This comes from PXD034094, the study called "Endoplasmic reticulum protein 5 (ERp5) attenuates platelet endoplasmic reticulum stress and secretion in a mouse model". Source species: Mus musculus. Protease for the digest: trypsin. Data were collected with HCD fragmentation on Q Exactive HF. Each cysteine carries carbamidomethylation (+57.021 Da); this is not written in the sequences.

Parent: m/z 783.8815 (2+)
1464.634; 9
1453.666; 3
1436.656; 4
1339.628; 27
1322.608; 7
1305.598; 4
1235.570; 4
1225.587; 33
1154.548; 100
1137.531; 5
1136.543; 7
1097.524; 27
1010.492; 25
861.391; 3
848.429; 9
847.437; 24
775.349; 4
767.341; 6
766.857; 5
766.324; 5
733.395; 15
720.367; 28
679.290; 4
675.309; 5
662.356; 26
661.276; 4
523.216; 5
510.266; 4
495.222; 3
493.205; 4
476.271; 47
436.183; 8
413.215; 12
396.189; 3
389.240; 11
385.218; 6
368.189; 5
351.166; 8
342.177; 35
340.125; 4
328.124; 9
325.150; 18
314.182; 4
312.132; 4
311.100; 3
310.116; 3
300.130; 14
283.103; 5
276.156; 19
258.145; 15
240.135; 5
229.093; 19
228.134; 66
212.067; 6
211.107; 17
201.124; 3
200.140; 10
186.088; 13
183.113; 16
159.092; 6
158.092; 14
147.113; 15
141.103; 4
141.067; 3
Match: LNNAGSYNAWSIEK
Confidence: confident, 99%
Mods: none
Molecular formula: C69H103N19O23
Calculated monoisotopic mass: 1565.7474 Da
Share of listed intensity explained: 80%
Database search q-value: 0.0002
Organism: Mus musculus
Fragment ions:
y1: 147.11
int. NA-CO: 158.09
immonium W: 159.09
int. SI-H2O: 183.11
int. NA: 186.09
a2: 200.14
int. SI: 201.12
b2-NH3: 211.11
b2: 228.13
int. NN: 229.09
y2-H2O: 258.15
y2: 276.16
int. NNA: 300.13
a3: 314.18
b3-NH3: 325.15
b3: 342.18
a4: 385.22
y3: 389.24
b4-NH3: 396.19
b4: 413.22
int. SYNA: 436.18
y4: 476.27
y5: 662.36
y6: 733.40
y7: 847.44
y8: 1010.49
y9: 1097.52
y10-H2O: 1136.54
y10-NH3: 1137.53
y10: 1154.55
y11: 1225.59
y12-NH3: 1322.61
y12: 1339.63
y13-NH3: 1436.66
y13: 1453.67